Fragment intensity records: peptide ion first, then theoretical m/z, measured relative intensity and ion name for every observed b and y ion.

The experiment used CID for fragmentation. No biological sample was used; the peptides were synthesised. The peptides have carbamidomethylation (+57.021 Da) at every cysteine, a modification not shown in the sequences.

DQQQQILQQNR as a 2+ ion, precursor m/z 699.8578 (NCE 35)
(244.09;5)[b2]  (289.16;16)[y2]  (372.15;8)[b3]  (386.23;1)[y6^2+]  (417.22;52)[y3]  (450.26;1)[y7^2+]  (500.21;12)[b4]  (514.29;1)[y8^2+]  (545.28;100)[y4]  (578.32;37)[y9^2+]
(628.27;20)[b5]  (642.34;5)[y10^2+]  (658.36;90)[y5]  (741.35;53)[b6]  (771.45;34)[y6]  (854.44;61)[b7]  (899.51;35)[y7]  (982.50;38)[b8]  (1027.56;24)[y8]  (1110.55;21)[b9]
(1155.62;8)[y9]  (1224.60;15)[b10]

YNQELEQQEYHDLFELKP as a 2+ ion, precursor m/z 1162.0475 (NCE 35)
(357.25;5)[y3]  (406.17;6)[b3]  (486.29;10)[y4]  (535.21;13)[b4]  (581.30;1)[y9^2+]  (633.36;12)[y5]  (645.82;2)[y10^2+]  (648.30;14)[b5]  (709.85;1)[y11^2+]  (731.82;1)[b11^2+]
(746.44;19)[y6]  (773.88;5)[y12^2+]  (777.34;17)[b6]  (789.33;9)[b12^2+]  (838.40;8)[y13^2+]  (845.87;22)[b13^2+]  (861.47;21)[y7]  (894.94;14)[y14^2+]  (905.40;24)[b7]  (919.41;34)[b14^2+]
(959.47;24)[y15^2+]  (983.93;100)[b15^2+]  (998.53;33)[y8]  (1033.46;21)[b8]  (1161.59;1)[y9]  (1162.50;4)[b9]  (1290.64;27)[y10]  (1325.56;15)[b10]  (1418.70;20)[y11]  (1462.62;38)[b11]
(1546.75;33)[y12]  (1577.65;53)[b12]  (1675.80;35)[y13]  (1690.73;83)[b13]  (1788.88;14)[y14]  (1837.80;82)[b14]  (1917.92;4)[y15]  (1966.85;87)[b15]

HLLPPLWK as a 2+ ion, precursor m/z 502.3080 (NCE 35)
(147.11;1)[y1]  (231.15;1)[b4^2+]  (251.15;66)[b2]  (272.17;1)[y4^2+]  (279.67;1)[b5^2+]  (320.69;1)[y5^2+]  (333.19;11)[y2]  (336.22;1)[b6^2+]  (364.23;20)[b3]  (377.24;1)[y6^2+]
(429.26;1)[b7^2+]  (446.28;1)[y3]  (461.29;1)[b4]  (543.33;4)[y4]  (558.34;1)[b5]  (640.38;70)[y5]  (671.42;21)[b6]  (753.47;100)[y6]  (857.50;16)[b7]  (866.55;28)[y7]

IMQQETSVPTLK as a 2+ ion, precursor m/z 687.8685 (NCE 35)
(245.13;2)[b2]  (260.20;3)[y2]  (361.24;2)[y3]  (373.19;5)[b3]  (373.23;5)[y7^2+]  (437.75;1)[y8^2+]  (458.30;100)[y4]  (501.25;4)[b4]  (557.37;42)[y5]  (565.81;28)[y10^2+]
(630.29;10)[b5]  (631.33;8)[y11^2+]  (644.40;14)[y6]  (731.34;4)[b6]  (745.45;22)[y7]  (818.37;4)[b7]  (874.49;16)[y8]  (917.44;36)[b8]  (1002.55;18)[y9]  (1014.49;1)[b9]
(1115.54;1)[b10]  (1130.61;9)[y10]  (1228.62;3)[b11]  (1261.65;1)[y11]

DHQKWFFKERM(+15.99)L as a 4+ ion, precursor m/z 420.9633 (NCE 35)
(132.10;4)[y1]  (170.42;5)[b4^3+]  (191.08;1)[b3^2+]  (218.12;2)[y3^2+]  (231.46;1)[y5^3+]  (253.09;33)[b2]  (255.13;2)[b4^2+]  (279.14;1)[y2]  (280.49;1)[y6^3+]  (282.64;1)[y4^2+]
(329.51;3)[y7^3+]  (330.49;4)[b7^3+]  (346.69;9)[y5^2+]  (348.17;22)[b5^2+]  (373.19;3)[b8^3+]  (381.15;15)[b3]  (391.54;14)[y8^3+]  (416.20;1)[b9^3+]  (420.23;1)[y6^2+]  (421.70;1)[b6^2+]
(434.23;4)[y9^3+]  (435.24;9)[y3]  (468.24;4)[b10^3+]  (476.92;17)[y10^3+]  (493.76;100)[y7^2+]  (495.24;16)[b7^2+]  (509.25;18)[b4]  (517.25;54)[b11^3+]  (522.61;7)[y11^3+]  (559.28;6)[b8^2+]
(564.28;21)[y4]  (586.80;28)[y8^2+]  (692.38;6)[y5]  (695.33;1)[b5]  (775.37;1)[b11^2+]  (839.44;2)[y6]  (842.39;1)[b6]  (986.51;1)[y7]  (989.46;1)[b7]

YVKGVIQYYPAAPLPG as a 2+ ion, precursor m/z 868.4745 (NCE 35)
(263.14;1)[b2]  (286.18;2)[y3]  (383.23;16)[y4]  (391.23;1)[b3]  (448.26;1)[b4]  (454.27;5)[y5]  (476.27;1)[b8^2+]  (525.30;2)[y6]  (547.32;5)[b5]  (606.33;1)[b10^2+]
(622.36;69)[y7]  (641.85;4)[b11^2+]  (660.41;20)[b6]  (677.36;9)[b12^2+]  (725.89;9)[b13^2+]  (737.41;6)[y14^2+]  (782.43;74)[b14^2+]  (785.42;33)[y8]  (788.47;21)[b7]  (830.96;24)[b15^2+]
(948.48;7)[y9]  (951.53;31)[b8]  (1076.54;19)[y10]  (1114.59;100)[b9]  (1189.63;6)[y11]  (1211.65;4)[b10]  (1282.68;12)[b11]  (1288.69;1)[y12]  (1345.72;4)[y13]  (1353.72;64)[b12]
(1450.77;2)[b13]  (1473.81;1)[y14]  (1563.86;45)[b14]  (1572.88;1)[y15]

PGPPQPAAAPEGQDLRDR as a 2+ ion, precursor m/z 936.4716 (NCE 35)
(290.15;4)[y2]  (349.19;3)[b4]  (446.25;1)[y3]  (477.25;26)[b5]  (543.27;3)[y9^2+]  (559.33;26)[y4]  (574.30;3)[b6]  (578.79;1)[y10^2+]  (614.31;2)[y11^2+]  (645.34;8)[b7]
(649.83;1)[y12^2+]  (674.36;4)[y5]  (698.35;15)[y13^2+]  (716.37;13)[b8]  (762.38;2)[y14^2+]  (787.41;27)[b9]  (802.42;4)[y6]  (810.91;7)[y15^2+]  (849.42;13)[b17^2+]  (859.43;100)[y16^2+]
(859.44;100)[y7]  (884.46;2)[b10]  (887.95;27)[y17^2+]  (988.48;1)[y8]  (1013.51;35)[b11]  (1070.53;3)[b12]  (1085.53;12)[y9]  (1156.57;5)[y10]  (1198.59;4)[b13]  (1227.61;5)[y11]
(1298.64;1)[y12]  (1313.61;78)[b14]  (1395.70;12)[y13]  (1426.70;2)[b15]  (1523.76;1)[y14]  (1582.80;7)[b16]  (1620.81;2)[y15]  (1697.82;91)[b17]  (1717.86;1)[y16]